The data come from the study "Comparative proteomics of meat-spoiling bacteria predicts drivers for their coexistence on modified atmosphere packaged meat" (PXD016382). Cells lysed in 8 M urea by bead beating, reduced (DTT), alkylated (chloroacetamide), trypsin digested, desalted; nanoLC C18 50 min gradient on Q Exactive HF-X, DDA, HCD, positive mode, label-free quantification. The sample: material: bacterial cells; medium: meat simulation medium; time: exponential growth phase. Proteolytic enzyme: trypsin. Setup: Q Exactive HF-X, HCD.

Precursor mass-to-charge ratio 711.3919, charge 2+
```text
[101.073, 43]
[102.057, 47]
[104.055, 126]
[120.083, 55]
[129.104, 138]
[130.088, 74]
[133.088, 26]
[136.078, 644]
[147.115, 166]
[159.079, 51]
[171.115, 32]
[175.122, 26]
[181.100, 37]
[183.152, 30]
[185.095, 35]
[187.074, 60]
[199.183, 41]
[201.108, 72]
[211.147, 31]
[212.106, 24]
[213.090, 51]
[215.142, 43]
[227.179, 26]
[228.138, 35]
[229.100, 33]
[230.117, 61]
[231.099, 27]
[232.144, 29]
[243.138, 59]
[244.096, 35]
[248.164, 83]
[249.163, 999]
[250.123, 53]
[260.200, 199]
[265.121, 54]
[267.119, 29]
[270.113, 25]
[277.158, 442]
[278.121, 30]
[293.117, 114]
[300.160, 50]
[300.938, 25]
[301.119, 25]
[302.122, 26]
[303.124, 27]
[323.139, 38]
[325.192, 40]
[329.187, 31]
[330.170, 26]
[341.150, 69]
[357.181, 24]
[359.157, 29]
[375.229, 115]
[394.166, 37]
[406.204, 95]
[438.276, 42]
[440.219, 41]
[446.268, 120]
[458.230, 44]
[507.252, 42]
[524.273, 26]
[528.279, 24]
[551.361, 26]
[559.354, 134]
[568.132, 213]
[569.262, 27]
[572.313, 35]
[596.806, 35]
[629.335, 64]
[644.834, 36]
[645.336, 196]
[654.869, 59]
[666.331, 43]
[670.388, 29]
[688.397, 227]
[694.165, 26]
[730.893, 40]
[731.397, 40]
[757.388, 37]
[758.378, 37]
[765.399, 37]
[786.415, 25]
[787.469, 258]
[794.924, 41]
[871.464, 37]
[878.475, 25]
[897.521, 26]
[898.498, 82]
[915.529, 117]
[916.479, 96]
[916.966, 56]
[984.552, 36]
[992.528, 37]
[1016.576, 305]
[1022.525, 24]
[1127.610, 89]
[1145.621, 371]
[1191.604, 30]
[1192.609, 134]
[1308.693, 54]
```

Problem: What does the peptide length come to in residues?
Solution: Residues: 12.

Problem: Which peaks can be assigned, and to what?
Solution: y1+ (147.115), y2+ (260.200), y3+ (375.229), y4+ (446.268), y5+ (559.354), y6+ (688.397), y7+ (787.469), y8+ (915.529), y9+ (1016.576), y10+ (1145.621), y11+ (1308.693), b2+ (277.158), b3+ (406.204), b4+ (507.252), y1-H2O+ (129.104), y1-NH3+ (130.088), y6-H2O+ (670.388), y8-H2O+ (897.521), y8-NH3+ (898.498), y10-H2O+ (1127.610), a2+ (249.163), internal AD-CO (159.079), internal AD (187.074), internal TQ-H2O (212.106), internal ET-H2O (213.090), internal EL-CO (215.142), internal QV (228.138), internal TQ (230.117), internal ET (231.099), internal EL (243.138), internal YE-CO (265.121), internal YE (293.117), internal LAD (300.160), internal TQV (329.187), internal QVE (357.181), internal YET (394.166), internal ETQV (458.230), imm. Q (101.073), imm. E (102.057), imm. Y (136.078)

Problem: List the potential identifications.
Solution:
1. LYETQVELADLK (confident, 99%)

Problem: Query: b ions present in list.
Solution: b2, b3 and b4.

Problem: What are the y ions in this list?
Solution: y1, y2, y3, y4, y5, y6, y7, y8, y9, y10 and y11.

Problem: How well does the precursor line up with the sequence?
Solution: Compared with the calculated m/z (711.3798), the error amounts to +17.1 ppm.

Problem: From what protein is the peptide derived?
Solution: Cell shape-determining protein MreC (mreC, A0AAW8RB56, Carnobacterium divergens), residues 86 to 97.